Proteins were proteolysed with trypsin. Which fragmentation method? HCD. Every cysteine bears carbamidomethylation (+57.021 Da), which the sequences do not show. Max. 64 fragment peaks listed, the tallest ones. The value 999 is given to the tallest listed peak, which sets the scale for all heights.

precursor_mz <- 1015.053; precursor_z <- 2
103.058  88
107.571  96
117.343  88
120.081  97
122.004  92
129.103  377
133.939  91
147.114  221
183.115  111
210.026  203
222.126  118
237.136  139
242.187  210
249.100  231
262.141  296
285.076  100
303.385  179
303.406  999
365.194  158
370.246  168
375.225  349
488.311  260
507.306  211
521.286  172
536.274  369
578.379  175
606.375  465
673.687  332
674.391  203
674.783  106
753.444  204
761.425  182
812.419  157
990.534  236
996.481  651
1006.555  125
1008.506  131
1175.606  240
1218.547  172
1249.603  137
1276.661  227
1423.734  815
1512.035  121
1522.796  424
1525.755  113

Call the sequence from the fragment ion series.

For precursor m/z 1015.053 and charge 2+: neutral mass 2028.091 Da.

From the C-terminus, the y series, with water plus one proton (19.018) as its origin:
y1 147.114: +128.096 = K
y2 262.141: +115.027 = D
y3 375.225: +113.084 = L/I
y4 488.311: +113.086 = L/I
y5 674.391: +186.080 = W
y6 761.425: +87.034 = S
y8 990.534: +229.109 = a gap, perhaps Q + T
y10 1175.606: +185.072 = a gap, perhaps A + N, or G + Q
y11 1276.661: +101.055 = T
y12 1423.734: +147.073 = F
y13 1522.796: +99.062 = V
From the final y ion to the full peptide (MH+): 506.30 = an open gap

b series, reading in from the N-terminus, initial value a proton (1.007):
b2 242.187: +241.180 = a gap, perhaps K + L/I
b3 370.246: +128.059 = Q
b4 507.306: +137.060 = H
b5 606.375: +99.069 = V
b6 753.444: +147.069 = F

What the steps support is [241.180 Da]QHVFT[185.072 Da][229.109 Da]SWLLDK; they leave the rest open. L = Leu or Ile.

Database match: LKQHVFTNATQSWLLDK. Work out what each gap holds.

- LK: calculated 241.179, observed 241.180
- NA: calculated 185.080, observed 185.072
- TQ: calculated 229.106, observed 229.109
Whole peptide: calculated 2028.079 Da, measured 2028.091.

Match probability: 99%
Assignments: y1 at 147.114, y2 at 262.141, y3 at 375.225, y4 at 488.311, y5 at 674.391, y6 at 761.425, y8 at 990.534, y10 at 1175.606, y11 at 1276.661, y12 at 1423.734, y13 at 1522.796, b2 at 242.187, b3 at 370.246, b4 at 507.306, b5 at 606.375, b6 at 753.444, y1-H2O at 129.103, a5 at 578.379, internal HV at 237.136, internal QHV at 365.194, immonium F at 120.081